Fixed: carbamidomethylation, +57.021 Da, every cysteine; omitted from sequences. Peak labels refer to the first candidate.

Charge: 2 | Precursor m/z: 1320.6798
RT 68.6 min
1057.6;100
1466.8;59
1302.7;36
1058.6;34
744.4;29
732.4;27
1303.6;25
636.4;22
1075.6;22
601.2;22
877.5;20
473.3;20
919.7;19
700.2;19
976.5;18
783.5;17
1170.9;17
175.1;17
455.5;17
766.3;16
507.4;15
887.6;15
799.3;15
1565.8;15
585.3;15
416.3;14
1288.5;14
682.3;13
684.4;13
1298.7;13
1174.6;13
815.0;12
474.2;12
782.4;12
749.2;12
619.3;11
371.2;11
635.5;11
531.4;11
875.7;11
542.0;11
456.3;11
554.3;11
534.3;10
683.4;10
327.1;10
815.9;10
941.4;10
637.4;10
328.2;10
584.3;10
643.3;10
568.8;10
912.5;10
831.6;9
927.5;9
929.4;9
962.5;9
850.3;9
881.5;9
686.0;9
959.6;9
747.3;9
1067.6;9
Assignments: 175.1 y1 +R; 416.3 y3 +KI; 531.4 y4 +D; 744.4 y6 +VN; 1057.6 y9 +PSE; 1170.9 y10 +I; 1298.7 y11 +Q; 1466.8 y13 +PA; 783.5 y14²⁺ +V; 1067.6 y20²⁺; 507.4 b4; 749.2 b7 +NGA; 877.5 b8 +Q; 976.5 b9 +V; 1075.6 b10 +V; 1174.6 b11 +V; 732.4 b7-NH3; 959.6 b9-NH3; 1565.8 y14 or b15-H2O; 1058.6 y9 iso1
Candidates: {"YIDDNGAQVVVPAQIPSEVNDKIR": "50%", "YIDDNGAQVVVPAQLPSEVNDKIR": "50%"}
I/L variants: identical fragment masses.
Observed mass: 2639.345 Da

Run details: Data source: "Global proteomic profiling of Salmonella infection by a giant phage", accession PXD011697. The enzyme used for digestion was trypsin. Spectra were acquired on Orbitrap Fusion Lumos. MS2 resolution: low (0.5 m/z tolerance).